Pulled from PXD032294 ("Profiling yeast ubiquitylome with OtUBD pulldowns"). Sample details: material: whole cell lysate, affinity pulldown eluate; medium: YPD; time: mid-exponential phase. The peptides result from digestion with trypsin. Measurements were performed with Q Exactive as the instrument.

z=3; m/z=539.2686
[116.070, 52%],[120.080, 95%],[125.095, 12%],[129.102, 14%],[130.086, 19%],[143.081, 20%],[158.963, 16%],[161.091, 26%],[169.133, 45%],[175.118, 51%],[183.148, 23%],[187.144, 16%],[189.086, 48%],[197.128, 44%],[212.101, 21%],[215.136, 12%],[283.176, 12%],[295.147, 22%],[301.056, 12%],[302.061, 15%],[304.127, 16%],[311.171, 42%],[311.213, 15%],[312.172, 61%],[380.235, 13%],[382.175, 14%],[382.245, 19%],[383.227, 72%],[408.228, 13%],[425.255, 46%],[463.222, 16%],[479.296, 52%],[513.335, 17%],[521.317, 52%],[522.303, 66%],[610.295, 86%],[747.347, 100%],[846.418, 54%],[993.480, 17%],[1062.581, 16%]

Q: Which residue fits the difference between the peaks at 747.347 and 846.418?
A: Gap: 99.071 | Match: valine (V) | Residue mass: 99.068

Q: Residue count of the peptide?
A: It has 14 residues.

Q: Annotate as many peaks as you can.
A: 175.118 y1 +R; 463.222 y4 +NSS; 610.295 y5 +F; 747.347 y6 +H; 846.418 y7 +V; 993.480 y8 +F; 189.086 b2 +ST; 161.091 a2; 382.175 int(SFF); 120.080 F immonium

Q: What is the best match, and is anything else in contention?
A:
#1 STLSSFFVHFNSSR - confident

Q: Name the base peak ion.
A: The peak at m/z 747.347 is the ion y6, which here means the last 6 residues (HFNSSR), charge 1+.

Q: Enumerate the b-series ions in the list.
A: b2.

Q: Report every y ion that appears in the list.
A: y1, y4, y5, y6, y7 and y8.